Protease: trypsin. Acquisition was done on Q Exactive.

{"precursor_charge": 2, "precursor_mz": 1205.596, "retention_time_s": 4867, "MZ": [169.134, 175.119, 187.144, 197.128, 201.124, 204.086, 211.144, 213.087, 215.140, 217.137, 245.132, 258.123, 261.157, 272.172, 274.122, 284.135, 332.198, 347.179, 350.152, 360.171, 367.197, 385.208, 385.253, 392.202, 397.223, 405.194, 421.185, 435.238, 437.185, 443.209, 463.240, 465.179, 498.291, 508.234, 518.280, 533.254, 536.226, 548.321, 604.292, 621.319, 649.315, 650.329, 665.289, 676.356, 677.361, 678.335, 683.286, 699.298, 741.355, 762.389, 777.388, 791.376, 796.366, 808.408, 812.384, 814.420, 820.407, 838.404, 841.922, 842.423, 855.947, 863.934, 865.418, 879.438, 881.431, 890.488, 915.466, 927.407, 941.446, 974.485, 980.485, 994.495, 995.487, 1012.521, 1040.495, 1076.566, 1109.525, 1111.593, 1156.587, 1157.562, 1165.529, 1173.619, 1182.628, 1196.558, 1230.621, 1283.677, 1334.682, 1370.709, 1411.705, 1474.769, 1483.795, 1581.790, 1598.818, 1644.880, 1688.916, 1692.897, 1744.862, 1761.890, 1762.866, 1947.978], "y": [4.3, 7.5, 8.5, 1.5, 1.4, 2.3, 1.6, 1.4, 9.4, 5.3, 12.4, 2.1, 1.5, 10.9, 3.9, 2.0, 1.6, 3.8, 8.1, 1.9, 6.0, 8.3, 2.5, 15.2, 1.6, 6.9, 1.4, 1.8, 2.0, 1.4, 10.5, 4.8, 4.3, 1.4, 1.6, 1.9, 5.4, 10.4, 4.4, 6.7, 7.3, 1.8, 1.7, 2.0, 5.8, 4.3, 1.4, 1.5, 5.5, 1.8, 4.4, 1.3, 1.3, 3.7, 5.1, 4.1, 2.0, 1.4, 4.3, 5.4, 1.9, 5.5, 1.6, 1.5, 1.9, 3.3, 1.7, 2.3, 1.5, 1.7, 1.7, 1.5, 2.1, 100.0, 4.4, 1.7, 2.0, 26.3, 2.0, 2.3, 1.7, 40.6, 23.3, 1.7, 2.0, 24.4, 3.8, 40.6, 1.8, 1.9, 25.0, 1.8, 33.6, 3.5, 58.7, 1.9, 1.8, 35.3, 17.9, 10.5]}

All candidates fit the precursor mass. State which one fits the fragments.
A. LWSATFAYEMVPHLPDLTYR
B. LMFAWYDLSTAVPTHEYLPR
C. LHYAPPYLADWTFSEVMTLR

The answer is LMFAWYDLSTAVPTHEYLPR, option B. b and y ion matches: 3 for A, 24 for B and 2 for C.

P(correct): 0.99
Peak labels: int(VP-CO) = 169.134, y1 = 175.119, int(VP) = 197.128, int(LS) = 201.124, int(LP) = 211.144, a2 = 217.137, b2 = 245.132, int(AW) = 258.123, y2 = 272.172, int(WY) = 350.152, y3 = 385.253, b3 = 392.202, int(FAW) = 405.194, int(AWY) = 421.185, int(VPTH) = 435.238, b4 = 463.240, int(WYD) = 465.179, y4 = 548.321, a5 = 621.319, b5 = 649.315, y5 = 677.361, int(PTHEYL) = 741.355, b6 = 812.384, y6 = 814.420, y7 = 915.466, b7 = 927.407, y16 2+ = 974.485, y8-NH3 = 995.487, y8 = 1012.521, b8 = 1040.495, b9-H2O = 1109.525, y9 = 1111.593, y10 = 1182.628, y11 = 1283.677, y12 = 1370.709, y13 = 1483.795, y14-NH3 = 1581.790, y14 = 1598.818, y15-NH3 = 1744.862, y15 = 1761.890, y16 = 1947.978